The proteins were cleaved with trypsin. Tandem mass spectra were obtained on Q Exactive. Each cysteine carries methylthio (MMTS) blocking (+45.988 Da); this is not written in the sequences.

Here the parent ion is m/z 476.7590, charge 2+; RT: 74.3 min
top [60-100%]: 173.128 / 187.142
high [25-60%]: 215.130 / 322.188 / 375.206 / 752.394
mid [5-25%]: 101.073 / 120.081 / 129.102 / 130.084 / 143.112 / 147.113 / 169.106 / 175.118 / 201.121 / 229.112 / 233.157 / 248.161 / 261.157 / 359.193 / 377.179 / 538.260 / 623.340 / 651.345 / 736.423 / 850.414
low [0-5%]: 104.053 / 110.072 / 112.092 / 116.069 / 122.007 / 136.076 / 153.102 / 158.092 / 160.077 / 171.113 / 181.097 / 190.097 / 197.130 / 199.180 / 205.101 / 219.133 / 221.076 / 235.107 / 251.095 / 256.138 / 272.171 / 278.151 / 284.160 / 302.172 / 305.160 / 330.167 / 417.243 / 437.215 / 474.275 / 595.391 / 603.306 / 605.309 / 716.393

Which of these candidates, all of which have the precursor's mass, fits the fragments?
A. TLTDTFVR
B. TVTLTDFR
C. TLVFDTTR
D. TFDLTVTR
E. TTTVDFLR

B (TVTLTDFR).

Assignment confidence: near certain, 99%
Annotation: immonium F at 120.081, y1-NH3+ at 158.092, a2+ at 173.128, y1+ at 175.118, b2+ at 201.121, b3-H2O+ at 284.160, b3+ at 302.172, y2-NH3+ at 305.160, y2+ at 322.188, internal-LTD at 330.167, y3+ at 437.215, y4+ at 538.260, y5+ at 651.345, y6+ at 752.394